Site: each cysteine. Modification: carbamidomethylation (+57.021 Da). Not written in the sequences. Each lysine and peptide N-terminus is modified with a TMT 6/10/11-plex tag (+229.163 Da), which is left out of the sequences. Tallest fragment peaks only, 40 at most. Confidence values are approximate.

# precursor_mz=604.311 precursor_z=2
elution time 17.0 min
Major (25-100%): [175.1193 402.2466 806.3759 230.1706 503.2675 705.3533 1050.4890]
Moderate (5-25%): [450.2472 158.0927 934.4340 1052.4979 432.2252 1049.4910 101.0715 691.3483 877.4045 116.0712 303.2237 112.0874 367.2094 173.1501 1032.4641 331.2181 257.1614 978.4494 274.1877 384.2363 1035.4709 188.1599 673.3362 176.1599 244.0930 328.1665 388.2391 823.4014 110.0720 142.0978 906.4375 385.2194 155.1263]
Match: TGDTSDQVR
Posterior probability: 99%
Share of listed intensity explained: 72%
Bonds covered: 7 of 8
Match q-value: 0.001
Protein: Thrombospondin-4 (Thbs4, Q9Z1T2)
Neutral mass: 1206.607 Da
Specificity: one end was not made by the enzyme
Residues the ladder does not order: T4-S5
Interpreted peaks:
| m/z | ion |
|---|---|
| 175.12 | y1+ +R |
| 274.19 | y2+ +V |
| 402.25 | y3+ +Q |
| 705.35 | y6+ +TSD |
| 877.40 | y8+ +GD |
| 331.22 | b1+ +T |
| 388.24 | b2+ +G |
| 503.27 | b3+ +D |
| 691.35 | b5+ +TS |
| 806.38 | b6+ +D |
| 934.43 | b7+ +Q |
| 158.09 | y1-NH3+ |
| 257.16 | y2-NH3+ |
| 384.24 | y3-H2O+ |
| 385.22 | y3-NH3+ |
| 673.34 | b5-H2O+ |
| 303.22 | a1+ |
| 906.44 | a7+ |
| 244.09 | internal-DQ |
| 101.07 | Imm-Q |
| 112.09 | Imm-R-NH3 |
| 230.17 | whole tag |

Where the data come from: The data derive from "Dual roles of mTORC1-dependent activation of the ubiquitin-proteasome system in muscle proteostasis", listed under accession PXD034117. The sample was obtained from Mus musculus. Experimental condition: material: skeletal muscle. Proteins were digested with trypsin. Instrument = Q Exactive HF.